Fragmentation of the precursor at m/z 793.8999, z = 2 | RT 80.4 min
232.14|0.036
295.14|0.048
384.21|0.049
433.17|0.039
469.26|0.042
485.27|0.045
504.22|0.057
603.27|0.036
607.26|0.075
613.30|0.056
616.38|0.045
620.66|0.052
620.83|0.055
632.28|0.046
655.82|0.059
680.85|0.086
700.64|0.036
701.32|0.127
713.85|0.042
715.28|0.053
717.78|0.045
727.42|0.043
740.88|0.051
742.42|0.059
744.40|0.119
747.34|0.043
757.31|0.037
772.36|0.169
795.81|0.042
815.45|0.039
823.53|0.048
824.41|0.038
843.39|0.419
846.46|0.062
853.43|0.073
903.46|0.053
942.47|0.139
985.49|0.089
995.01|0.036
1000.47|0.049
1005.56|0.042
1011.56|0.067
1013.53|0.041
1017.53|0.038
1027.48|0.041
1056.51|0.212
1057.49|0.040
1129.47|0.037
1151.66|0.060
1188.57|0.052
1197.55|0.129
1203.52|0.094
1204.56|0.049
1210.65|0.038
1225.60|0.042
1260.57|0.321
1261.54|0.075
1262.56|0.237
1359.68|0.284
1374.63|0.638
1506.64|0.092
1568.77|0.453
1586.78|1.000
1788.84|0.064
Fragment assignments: 701.32 [y5], 772.36 [y6 +A], 843.39 [y7 +A], 942.47 [y8 +V], 1057.49 [y9 +D], 1261.54 [y11 +GM[+15.9949]], 1374.63 [y12 +I], 744.40 [b7], 815.45 [b8 +A], 1197.55 [y11-CH4SO], 1586.78 [p]
Peptide matches:
1) IVIGM[+15.9949]DVAASEFYR (almost certain)
Modifications: oxidation on M5 | Elemental formula: C71H111N17O22S | Theoretical neutral mass: 1585.7810 Da | Error: +2.7 ppm | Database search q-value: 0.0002 | From protein: Gamma-enolase (ENO2, P09104) | Measured neutral mass: 1585.785 Da | Order not fixed by the main ion series: I1-V2, G4-M5, S10-R14

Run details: Taxon: Homo sapiens. Sample conditions: material: esophageal biopsy. Protease for the digest: trypsin. Acquired on timsTOF Pro 2.